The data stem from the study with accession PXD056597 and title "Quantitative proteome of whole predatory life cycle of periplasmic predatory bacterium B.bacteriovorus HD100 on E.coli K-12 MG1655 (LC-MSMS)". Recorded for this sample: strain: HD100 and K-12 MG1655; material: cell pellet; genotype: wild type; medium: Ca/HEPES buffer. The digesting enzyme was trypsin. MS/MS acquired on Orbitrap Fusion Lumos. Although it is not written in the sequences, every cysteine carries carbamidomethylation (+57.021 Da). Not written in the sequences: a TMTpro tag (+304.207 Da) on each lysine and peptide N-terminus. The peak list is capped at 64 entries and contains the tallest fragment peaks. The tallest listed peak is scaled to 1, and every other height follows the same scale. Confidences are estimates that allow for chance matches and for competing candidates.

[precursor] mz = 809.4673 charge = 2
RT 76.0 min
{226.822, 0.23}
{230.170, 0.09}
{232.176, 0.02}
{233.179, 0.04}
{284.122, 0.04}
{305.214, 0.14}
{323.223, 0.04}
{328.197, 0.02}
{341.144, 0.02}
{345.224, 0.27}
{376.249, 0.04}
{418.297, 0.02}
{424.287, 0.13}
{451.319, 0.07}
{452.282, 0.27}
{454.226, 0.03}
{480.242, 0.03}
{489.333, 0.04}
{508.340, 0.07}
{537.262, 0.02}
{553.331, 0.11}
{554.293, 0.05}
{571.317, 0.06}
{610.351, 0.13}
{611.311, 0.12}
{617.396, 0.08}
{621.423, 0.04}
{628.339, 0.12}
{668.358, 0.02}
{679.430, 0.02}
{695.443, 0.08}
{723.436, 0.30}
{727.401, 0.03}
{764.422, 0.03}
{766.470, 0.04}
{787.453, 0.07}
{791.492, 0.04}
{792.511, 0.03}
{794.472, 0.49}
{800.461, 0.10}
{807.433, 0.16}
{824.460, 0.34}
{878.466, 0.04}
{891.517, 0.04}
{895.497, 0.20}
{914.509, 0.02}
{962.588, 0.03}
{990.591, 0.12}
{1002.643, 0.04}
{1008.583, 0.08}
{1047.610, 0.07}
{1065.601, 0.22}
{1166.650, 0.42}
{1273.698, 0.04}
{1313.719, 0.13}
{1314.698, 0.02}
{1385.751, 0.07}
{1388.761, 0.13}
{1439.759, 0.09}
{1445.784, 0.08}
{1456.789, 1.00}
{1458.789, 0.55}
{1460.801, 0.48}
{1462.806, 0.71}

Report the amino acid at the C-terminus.
It is arginine (R).

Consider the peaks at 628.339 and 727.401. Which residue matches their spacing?
The gap comes to 99.062. The residue that fits is valine (V), residue mass 99.068.

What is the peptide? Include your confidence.
FTGLAPVGPEGLR
P(correct): 0.99

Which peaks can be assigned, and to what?
794.47: b5 | 1166.65: y12 | 824.46: y8 | 723.44: b4 | 345.22: y3 | 452.28: b1 | 1065.60: y11 | 895.50: y9 | 807.43: y8-NH3 | 305.21: intact tag | 610.35: b3 | 424.29: a1 | 628.34: y6 | 990.59: b7 | 611.31: y6-NH3 | 553.33: b2 | 800.46: parent-H2O++ | 1008.58: y10 | 695.44: a4 | 1047.61: b8 | 571.32: y5 | 554.29: y5-NH3 | 284.12: internal GPE | 1273.70: b10 | 878.47: y9-NH3 | 891.52: b6 | 480.24: internal PVGPE | 727.40: y7 | 537.26: internal PVGPEG | 328.20: y3-NH3 | 341.14: internal GPEG
Probably co-isolated: AIQPILEVK [z=2] - 451.32: y1 | 489.33: b2 | 617.40: b3 | 679.43: y3 | 792.51: y4 | 1002.64: y6